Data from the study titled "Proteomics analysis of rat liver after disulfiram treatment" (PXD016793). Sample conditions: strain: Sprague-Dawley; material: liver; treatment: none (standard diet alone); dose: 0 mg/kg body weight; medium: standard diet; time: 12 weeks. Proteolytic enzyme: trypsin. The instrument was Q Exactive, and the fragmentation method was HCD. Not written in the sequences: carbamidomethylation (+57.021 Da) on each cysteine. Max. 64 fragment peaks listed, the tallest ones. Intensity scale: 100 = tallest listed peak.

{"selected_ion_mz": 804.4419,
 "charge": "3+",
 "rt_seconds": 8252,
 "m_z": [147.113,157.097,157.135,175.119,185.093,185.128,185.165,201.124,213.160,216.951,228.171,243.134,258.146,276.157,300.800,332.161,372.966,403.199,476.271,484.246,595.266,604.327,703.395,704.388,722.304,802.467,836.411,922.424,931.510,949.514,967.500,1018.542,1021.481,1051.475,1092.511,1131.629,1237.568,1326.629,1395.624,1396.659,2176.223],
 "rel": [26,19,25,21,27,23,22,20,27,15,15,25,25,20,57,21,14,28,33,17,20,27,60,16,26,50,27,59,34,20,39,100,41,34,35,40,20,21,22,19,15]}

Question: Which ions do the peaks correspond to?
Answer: 147.113 = y1 | 157.097 = SP-CO internal | 157.135 = LA-CO internal | 185.093 = SP internal | 185.128 = LA internal | 201.124 = LS internal | 243.134 = LE internal | 258.146 = y2-H2O | 276.157 = y2 | 476.271 = y4 | 484.246 = b5 | 595.266 = b6-H2O | 604.327 = y5 | 703.395 = y6 | 802.467 = y7 | 836.411 = b9-H2O | 931.510 = y8 | 949.514 = b10-H2O | 967.500 = b10 | 1018.542 = y9 | 1131.629 = y10

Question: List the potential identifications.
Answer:
- EGSPLEGLALLEALSEVVQSIEK (highly likely)

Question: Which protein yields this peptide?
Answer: Elongator complex protein 1 (Elp1, Q8VHU4), residues 1208 to 1230 (shared; other genes: 1).

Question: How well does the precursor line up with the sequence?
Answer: That is an error of +8.1 ppm, since the calculated m/z is 804.4354.

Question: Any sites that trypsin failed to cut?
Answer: Count: 0.